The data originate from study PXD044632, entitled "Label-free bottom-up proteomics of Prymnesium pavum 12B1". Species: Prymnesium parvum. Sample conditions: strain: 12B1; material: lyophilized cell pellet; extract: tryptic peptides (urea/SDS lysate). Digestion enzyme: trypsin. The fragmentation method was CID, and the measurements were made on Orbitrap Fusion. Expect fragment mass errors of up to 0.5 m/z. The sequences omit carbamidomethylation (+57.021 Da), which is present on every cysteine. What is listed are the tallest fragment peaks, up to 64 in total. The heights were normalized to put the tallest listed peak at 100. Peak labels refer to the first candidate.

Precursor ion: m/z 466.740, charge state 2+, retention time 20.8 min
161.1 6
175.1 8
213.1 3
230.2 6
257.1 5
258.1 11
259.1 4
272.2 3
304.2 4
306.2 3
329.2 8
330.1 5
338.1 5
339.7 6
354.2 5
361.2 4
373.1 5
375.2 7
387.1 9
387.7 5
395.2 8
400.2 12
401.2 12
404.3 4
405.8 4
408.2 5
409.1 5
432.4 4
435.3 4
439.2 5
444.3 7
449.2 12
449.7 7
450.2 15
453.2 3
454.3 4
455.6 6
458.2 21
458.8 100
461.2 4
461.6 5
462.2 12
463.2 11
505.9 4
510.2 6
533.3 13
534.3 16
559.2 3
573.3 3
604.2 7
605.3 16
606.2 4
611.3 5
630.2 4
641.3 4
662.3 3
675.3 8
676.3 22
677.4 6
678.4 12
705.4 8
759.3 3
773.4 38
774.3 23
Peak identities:
m/z 175.1: y1+
m/z 230.2: a3+
m/z 258.1: b3+
m/z 304.2: y2+
m/z 329.2: b4+
m/z 375.2: y3+
m/z 400.2: b5+
m/z 444.3: y4-H2O+
m/z 453.2: b6-H2O+
m/z 462.2: y4+
m/z 533.3: y5+
m/z 604.2: y6+
m/z 611.3: b8-H2O+
m/z 675.3: y7+
Likeliest peptide: SGIAAASAER - 0.99
PTMs: none; Elemental formula: C37H65N13O15; Calculated mass: 931.4723 Da; Bond coverage: 7 of 9; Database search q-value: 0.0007; Source protein: Uncharacterized protein (AB1Y20_012737, A0AB34ILH2); Order not shown by the fragments: S1-I3